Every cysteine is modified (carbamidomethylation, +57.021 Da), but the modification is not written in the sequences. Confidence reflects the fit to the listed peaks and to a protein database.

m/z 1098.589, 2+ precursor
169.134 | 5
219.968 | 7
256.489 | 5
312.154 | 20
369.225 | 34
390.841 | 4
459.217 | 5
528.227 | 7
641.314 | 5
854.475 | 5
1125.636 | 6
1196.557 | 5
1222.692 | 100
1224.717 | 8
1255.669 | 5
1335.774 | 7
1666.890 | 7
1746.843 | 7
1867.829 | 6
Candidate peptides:
1) VSFPVDSELPPNVSVFIPPR	90%
Modifications: none
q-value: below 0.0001
Peak identities: {"312.154": "int PVD", "369.225": "y3", "528.227": "int PVDSE", "641.314": "int PVDSEL", "1125.636": "y10", "1222.692": "y11", "1335.774": "y12", "1666.890": "y15"}

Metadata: Biological source: Mus musculus. The sample: strain: Pkd1 flox/flox; Pax8rtTA; TetOCre; material: primary kidney cell culture; extract: anti-Anks3 immunoprecipitate, 75 kDa gel band. Proteins were digested with trypsin. Mass spectrometer used: Q Exactive Plus.